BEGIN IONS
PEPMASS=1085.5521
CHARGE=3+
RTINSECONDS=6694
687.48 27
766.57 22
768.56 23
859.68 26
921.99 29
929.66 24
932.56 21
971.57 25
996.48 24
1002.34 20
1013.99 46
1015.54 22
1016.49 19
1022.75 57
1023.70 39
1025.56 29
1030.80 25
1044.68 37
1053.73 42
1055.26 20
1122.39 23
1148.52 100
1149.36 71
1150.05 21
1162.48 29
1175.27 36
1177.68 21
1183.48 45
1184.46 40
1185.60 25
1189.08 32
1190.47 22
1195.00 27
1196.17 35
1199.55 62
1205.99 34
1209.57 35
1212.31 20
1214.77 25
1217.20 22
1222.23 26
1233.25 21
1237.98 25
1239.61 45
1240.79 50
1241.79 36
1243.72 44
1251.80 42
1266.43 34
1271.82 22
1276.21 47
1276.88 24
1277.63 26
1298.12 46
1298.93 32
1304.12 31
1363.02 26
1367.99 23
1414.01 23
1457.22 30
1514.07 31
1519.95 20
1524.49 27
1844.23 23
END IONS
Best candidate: VLMTSEDLAPNKILAEYDTKYGDEIQVAK (confidence 0.90)
Molecular formula: C144H232N34O49S; Calculated monoisotopic mass: 3253.6428 Da; Precursor mass error: -2.6 ppm; Bonds covered: 7 of 28; Taxon: Haloferax volcanii; Precursor neutral mass: 3253.634 Da
Fragment annotation:
1148.52	y20++
1022.75	y9
1298.12	y23++
1183.48	y21++
1251.80	y11
1023.70	y9 iso1
921.99	y16++
687.48	y6
859.68	y8 or y23-H2O+++
932.56	a9
1002.34	b18++

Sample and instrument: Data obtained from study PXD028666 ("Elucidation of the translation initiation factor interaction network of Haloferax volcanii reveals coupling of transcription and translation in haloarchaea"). Material from Haloferax volcanii was analysed. The study maps the protein-protein interaction network of archaeal translation initiation factors and RNA polymerase subunits in Haloferax volcanii. N-terminally His6-tagged baits were overproduced in deletion or wild-type strains, affinity isolated under high salt, and co-isolated proteins identified by LC-MS/MS, with DHFR-overproducing and empty-vector strains as negative controls, in three biological replicates. Experimental condition: material: cytoplasmic extract, nickel affinity eluate; extract: His6-tag co-affinity isolation, tryptic digest. Proteins were digested with trypsin. For these measurements the instrument was LTQ Orbitrap Velos and fragmentation was done by CID. MS2 resolution: low (0.5 m/z tolerance).